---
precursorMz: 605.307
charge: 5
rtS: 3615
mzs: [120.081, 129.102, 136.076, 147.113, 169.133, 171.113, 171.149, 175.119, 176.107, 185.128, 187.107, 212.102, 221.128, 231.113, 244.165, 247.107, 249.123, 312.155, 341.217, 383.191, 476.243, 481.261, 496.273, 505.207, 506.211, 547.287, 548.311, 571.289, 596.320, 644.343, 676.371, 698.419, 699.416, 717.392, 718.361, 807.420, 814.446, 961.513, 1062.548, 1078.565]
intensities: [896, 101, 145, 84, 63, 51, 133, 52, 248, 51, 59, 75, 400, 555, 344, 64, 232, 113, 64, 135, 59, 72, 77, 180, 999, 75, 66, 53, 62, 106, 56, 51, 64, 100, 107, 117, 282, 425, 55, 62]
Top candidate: [Delta:H(2)C(2)]-VADALTNAVAHVDDMPNALSALSDLHAHK (confidence 0.30)
Peak assignments: 147.113 (y1) | 807.420 (y7) | 1078.565 (y10) | 596.320 (y11²⁺) | 312.155 (b3) | 383.191 (b4) | 496.273 (b5) | 129.102 (y1-H2O) | 169.133 (a2)

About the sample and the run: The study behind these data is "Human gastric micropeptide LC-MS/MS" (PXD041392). organism=Homo sapiens. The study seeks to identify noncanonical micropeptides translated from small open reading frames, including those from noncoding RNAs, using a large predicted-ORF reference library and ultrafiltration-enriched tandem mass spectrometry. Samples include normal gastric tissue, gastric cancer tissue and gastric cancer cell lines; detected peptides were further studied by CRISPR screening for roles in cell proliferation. Experimental condition: extract: 3-10 kDa ultrafiltration fraction. Proteins were digested with trypsin. The mass spectrometer used was Orbitrap Fusion Lumos, with HCD as the fragmentation method.